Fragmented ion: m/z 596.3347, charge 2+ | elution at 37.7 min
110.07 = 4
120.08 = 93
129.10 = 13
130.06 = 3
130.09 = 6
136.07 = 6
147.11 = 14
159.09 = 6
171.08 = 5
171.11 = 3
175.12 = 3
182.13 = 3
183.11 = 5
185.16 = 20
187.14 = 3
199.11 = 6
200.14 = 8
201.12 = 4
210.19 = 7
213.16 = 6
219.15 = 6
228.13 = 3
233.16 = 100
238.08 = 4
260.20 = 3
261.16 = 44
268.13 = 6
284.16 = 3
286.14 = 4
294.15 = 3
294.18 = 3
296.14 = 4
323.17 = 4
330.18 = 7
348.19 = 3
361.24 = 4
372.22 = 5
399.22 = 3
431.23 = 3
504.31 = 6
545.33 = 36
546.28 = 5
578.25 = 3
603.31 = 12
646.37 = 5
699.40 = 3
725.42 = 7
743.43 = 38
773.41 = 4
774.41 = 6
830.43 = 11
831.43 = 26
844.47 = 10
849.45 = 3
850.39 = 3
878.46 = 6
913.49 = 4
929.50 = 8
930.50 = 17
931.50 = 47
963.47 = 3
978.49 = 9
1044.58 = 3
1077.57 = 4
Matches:
  FLSTPTPSTLK: very strong, 99%
Modifications: none
Monoisotopic mass: 1190.6547 Da
Precursor error: +0.1 ppm
Intensity explained: 68%
Cleavages seen: 9 of 10
Neutral mass: 1190.655 Da
Ion assignments: 120.08 imm. F | 129.10 y1-18 | 130.09 y1-17 | 147.11 y1 | 171.11 int. TP-28 | 183.11 int. LS-18 | 199.11 int. TP | 201.12 int. LS | 233.16 a2 | 260.20 y2 | 261.16 b2 | 268.13 int. STP-18 | 286.14 int. STP | 330.18 b3-18 | 348.19 b3 | 361.24 y3 | 372.22 y7^2 | 399.22 int. LSTP | 431.23 b4-18 | 545.33 y5 | 546.28 b5 | 646.37 y6 | 725.42 y7-18 | 743.43 y7 | 844.47 y8 | 913.49 y9-18 | 931.50 y9 | 1044.58 y10

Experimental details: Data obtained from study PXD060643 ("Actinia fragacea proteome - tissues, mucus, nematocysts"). Taxonomy: Actinia fragacea. Digest: trypsin. Analysis was carried out on Q Exactive HF.